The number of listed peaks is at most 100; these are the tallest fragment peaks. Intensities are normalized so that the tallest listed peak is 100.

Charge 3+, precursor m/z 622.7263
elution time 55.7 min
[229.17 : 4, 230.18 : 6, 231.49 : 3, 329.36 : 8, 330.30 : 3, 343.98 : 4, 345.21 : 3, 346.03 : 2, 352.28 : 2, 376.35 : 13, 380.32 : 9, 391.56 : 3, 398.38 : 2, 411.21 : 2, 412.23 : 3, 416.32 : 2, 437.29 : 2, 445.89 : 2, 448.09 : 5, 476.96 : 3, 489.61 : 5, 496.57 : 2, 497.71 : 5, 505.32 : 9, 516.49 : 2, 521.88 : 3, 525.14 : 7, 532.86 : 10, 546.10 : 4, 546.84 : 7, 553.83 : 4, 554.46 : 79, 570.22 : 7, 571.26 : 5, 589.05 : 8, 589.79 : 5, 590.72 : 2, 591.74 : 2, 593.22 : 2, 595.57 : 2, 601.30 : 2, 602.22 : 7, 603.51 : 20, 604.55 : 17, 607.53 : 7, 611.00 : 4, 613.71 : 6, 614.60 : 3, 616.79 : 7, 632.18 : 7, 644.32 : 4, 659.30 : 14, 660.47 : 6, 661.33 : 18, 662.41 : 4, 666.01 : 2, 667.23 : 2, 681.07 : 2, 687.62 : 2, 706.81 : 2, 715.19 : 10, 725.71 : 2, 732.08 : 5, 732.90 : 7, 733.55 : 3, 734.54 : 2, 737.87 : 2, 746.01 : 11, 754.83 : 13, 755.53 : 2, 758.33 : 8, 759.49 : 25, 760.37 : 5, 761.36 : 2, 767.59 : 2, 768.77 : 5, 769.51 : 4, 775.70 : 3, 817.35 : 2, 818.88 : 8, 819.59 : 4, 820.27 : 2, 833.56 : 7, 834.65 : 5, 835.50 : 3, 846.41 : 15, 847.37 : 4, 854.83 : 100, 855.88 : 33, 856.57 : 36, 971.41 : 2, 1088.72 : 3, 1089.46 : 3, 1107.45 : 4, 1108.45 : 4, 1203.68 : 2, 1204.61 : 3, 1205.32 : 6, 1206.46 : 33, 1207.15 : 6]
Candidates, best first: unidentified
Measured neutral mass: 1865.157 Da

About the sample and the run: The study covers Homo sapiens and Mus musculus. Sample conditions: material: sorted blood reticulocytes; method: TMT multiplexed, SPS-MS3 with FAIMS; fraction: BPRP fraction 01. Proteins were subjected to digestion with trypsin. Fragmentation was carried out by CID. Fragment masses are of low resolution, good to about 0.5 m/z.